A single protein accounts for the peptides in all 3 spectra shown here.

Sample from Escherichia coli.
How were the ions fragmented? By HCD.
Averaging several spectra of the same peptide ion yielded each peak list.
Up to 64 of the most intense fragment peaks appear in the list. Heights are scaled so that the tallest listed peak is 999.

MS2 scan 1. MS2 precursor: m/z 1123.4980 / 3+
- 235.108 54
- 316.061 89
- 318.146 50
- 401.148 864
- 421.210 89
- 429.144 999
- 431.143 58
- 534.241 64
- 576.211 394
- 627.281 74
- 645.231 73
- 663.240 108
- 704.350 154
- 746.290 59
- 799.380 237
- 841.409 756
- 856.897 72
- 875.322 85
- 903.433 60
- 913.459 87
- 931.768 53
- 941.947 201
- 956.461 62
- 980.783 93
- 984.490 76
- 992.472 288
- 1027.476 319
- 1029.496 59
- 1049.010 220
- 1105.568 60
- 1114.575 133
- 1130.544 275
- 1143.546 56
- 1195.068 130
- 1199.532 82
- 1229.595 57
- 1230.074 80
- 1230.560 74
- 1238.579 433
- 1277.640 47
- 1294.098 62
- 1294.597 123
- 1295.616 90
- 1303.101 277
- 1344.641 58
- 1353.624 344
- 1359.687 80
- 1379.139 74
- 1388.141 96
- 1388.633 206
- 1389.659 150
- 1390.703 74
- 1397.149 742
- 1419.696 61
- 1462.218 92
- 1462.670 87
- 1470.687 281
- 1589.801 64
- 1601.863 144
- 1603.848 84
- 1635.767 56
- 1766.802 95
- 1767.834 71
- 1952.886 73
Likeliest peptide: C[Pyro-carbamidomethyl]GDIFSTESEYLTGLDREIGDADHGLNMNR [0.99]
Peak labels:
- 235.108 54 (internal FS)
- 316.061 89 (b3)
- 318.146 50 (?)
- 401.148 864 (a4)
- 421.210 89 (y7^2+)
- 429.144 999 (b4)
- 431.143 58 (?)
- 534.241 64 (y4)
- 576.211 394 (b5)
- 627.281 74 (?)
- 645.231 73 (b6-18)
- 663.240 108 (b6)
- 704.350 154 (y6)
- 746.290 59 (b7-18)
- 799.380 237 (y14^2+)
- 841.409 756 (y7)
- 856.897 72 (y15^2+)
- 875.322 85 (b8-18)
- 903.433 60 (?)
- 913.459 87 (?)
- 931.768 53 (?)
- 941.947 201 (y17^2+)
- 956.461 62 (?)
- 980.783 93 (?)
- 984.490 76 (?)
- 992.472 288 (y18^2+)
- 1027.476 319 (y9)
- 1029.496 59 (?)
- 1049.010 220 (y19^2+)
- 1105.568 60 (?)
- 1114.575 133 (?)
- 1130.544 275 (y20^2+)
- 1143.546 56 (?)
- 1195.068 130 (y21^2+)
- 1199.532 82 (y11)
- 1229.595 57 (y22-18^2+)
- 1230.074 80 (y22-17^2+)
- 1230.560 74 (y22-17^2+ M+1)
- 1238.579 433 (y22^2+)
- 1277.640 47 (?)
- 1294.098 62 (y23-18^2+)
- 1294.597 123 (y12-18)
- 1295.616 90 (y12-18 M+1)
- 1303.101 277 (y23^2+)
- 1344.641 58 (y24-18^2+)
- 1353.624 344 (y24^2+)
- 1359.687 80 (?)
- 1379.139 74 (?)
- 1388.141 96 (y25-18^2+)
- 1388.633 206 (y25-17^2+)
- 1389.659 150 (?)
- 1390.703 74 (?)
- 1397.149 742 (y25^2+)
- 1419.696 61 (?)
- 1462.218 92 (?)
- 1462.670 87 (?)
- 1470.687 281 (y26^2+)
- 1589.801 64 (?)
- 1601.863 144 (?)
- 1603.848 84 (?)
- 1635.767 56 (?)
- 1766.802 95 (?)
- 1767.834 71 (?)
- 1952.886 73 (?)

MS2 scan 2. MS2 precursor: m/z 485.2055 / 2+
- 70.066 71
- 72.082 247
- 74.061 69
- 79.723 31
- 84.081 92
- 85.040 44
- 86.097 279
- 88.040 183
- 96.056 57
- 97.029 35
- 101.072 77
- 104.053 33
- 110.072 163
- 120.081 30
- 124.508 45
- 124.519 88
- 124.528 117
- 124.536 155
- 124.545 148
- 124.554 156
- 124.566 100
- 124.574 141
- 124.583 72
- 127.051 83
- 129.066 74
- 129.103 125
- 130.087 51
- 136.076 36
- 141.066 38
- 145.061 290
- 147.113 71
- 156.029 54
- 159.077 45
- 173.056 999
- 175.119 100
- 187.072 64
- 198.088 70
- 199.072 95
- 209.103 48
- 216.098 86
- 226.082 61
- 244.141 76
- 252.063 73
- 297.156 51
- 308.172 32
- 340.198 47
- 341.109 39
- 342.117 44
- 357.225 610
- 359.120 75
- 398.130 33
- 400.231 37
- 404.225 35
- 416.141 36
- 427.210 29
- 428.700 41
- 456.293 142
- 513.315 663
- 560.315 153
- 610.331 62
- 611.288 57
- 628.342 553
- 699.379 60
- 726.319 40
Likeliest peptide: DGADGVIS[Phospho]R [0.99]
Peak labels:
- 70.066 71 (?)
- 72.082 247 (imm(V))
- 74.061 69 (?)
- 79.723 31 (?)
- 84.081 92 (?)
- 85.040 44 (?)
- 86.097 279 (imm(L/I))
- 88.040 183 (a1)
- 96.056 57 (?)
- 97.029 35 (?)
- 101.072 77 (internal GA-28)
- 104.053 33 (?)
- 110.072 163 (?)
- 120.081 30 (?)
- 124.508 45 (?)
- 124.519 88 (?)
- 124.528 117 (?)
- 124.536 155 (?)
- 124.545 148 (?)
- 124.554 156 (?)
- 124.566 100 (?)
- 124.574 141 (?)
- 124.583 72 (?)
- 127.051 83 (?)
- 129.066 74 (internal GA)
- 129.103 125 (?)
- 130.087 51 (?)
- 136.076 36 (?)
- 141.066 38 (?)
- 145.061 290 (a2)
- 147.113 71 (?)
- 156.029 54 (?)
- 159.077 45 (internal AD-28)
- 173.056 999 (b2)
- 175.119 100 (y1)
- 187.072 64 (internal AD)
- 198.088 70 (?)
- 199.072 95 (?)
- 209.103 48 (?)
- 216.098 86 (a3)
- 226.082 61 (b3-18)
- 244.141 76 (y2-98)
- 252.063 73 (?)
- 297.156 51 (?)
- 308.172 32 (?)
- 340.198 47 (?)
- 341.109 39 (b4-18)
- 342.117 44 (y2)
- 357.225 610 (y3-98)
- 359.120 75 (b4)
- 398.130 33 (b5-18)
- 400.231 37 (?)
- 404.225 35 (?)
- 416.141 36 (b5)
- 427.210 29 (?)
- 428.700 41 (?)
- 456.293 142 (y4-98)
- 513.315 663 (y5-98)
- 560.315 153 (?)
- 610.331 62 (?)
- 611.288 57 (y5)
- 628.342 553 (y6-98)
- 699.379 60 (y7-98)
- 726.319 40 (y6)

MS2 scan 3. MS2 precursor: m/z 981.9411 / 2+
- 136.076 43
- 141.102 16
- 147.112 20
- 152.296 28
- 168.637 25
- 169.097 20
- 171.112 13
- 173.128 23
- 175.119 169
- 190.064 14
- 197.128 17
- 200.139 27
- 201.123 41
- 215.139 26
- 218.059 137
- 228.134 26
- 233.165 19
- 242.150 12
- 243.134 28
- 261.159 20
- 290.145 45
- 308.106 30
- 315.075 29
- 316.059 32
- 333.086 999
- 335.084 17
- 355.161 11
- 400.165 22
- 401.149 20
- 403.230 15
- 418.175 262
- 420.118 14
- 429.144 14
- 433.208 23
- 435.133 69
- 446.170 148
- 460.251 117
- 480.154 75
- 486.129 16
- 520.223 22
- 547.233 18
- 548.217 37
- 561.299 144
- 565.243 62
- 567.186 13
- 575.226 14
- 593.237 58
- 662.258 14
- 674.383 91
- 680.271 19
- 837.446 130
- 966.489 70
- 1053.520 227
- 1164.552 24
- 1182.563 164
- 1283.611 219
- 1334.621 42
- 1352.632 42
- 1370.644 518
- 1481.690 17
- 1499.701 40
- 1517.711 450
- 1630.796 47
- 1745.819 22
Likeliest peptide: C[Carbamidomethyl]GDIFSTESEYLTGLDR [0.99]
Peak labels:
- 136.076 43 (imm(Y))
- 141.102 16 (?)
- 147.112 20 (?)
- 152.296 28 (?)
- 168.637 25 (?)
- 169.097 20 (?)
- 171.112 13 (internal GL)
- 173.128 23 (?)
- 175.119 169 (y1)
- 190.064 14 (a2)
- 197.128 17 (internal LT-18)
- 200.139 27 (?)
- 201.123 41 (?)
- 215.139 26 (internal LT)
- 218.059 137 (b2)
- 228.134 26 (?)
- 233.165 19 (internal IF-28)
- 242.150 12 (?)
- 243.134 28 (?)
- 261.159 20 (internal IF)
- 290.145 45 (y2)
- 308.106 30 (?)
- 315.075 29 (b3-18)
- 316.059 32 (?)
- 333.086 999 (b3)
- 335.084 17 (?)
- 355.161 11 (?)
- 400.165 22 (?)
- 401.149 20 (?)
- 403.230 15 (y3)
- 418.175 262 (a4)
- 420.118 14 (?)
- 429.144 14 (?)
- 433.208 23 (internal GDIF)
- 435.133 69 (?)
- 446.170 148 (b4)
- 460.251 117 (y4)
- 480.154 75 (?)
- 486.129 16 (?)
- 520.223 22 (?)
- 547.233 18 (?)
- 548.217 37 (?)
- 561.299 144 (y5)
- 565.243 62 (a5)
- 567.186 13 (?)
- 575.226 14 (b5-18)
- 593.237 58 (b5)
- 662.258 14 (b6-18)
- 674.383 91 (y6)
- 680.271 19 (b6)
- 837.446 130 (y7)
- 966.489 70 (y8)
- 1053.520 227 (y9)
- 1164.552 24 (y10-18)
- 1182.563 164 (y10)
- 1283.611 219 (y11)
- 1334.621 42 (?)
- 1352.632 42 (y12-18)
- 1370.644 518 (y12)
- 1481.690 17 (?)
- 1499.701 40 (y13-18)
- 1517.711 450 (y13)
- 1630.796 47 (y14)
- 1745.819 22 (y15)

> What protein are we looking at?
PEP-dependent dihydroxyacetone kinase, ADP-binding subunit DhaL (dhaL, P76014).

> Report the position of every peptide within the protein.
CGDIFSTESEYLTGLDR (15-31), CGDIFSTESEYLTGLDREIGDADHGLNMNR (15-44), DGADGVISR (112-120).

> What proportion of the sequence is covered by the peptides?
Sequence coverage: 39/210 residues, 19%.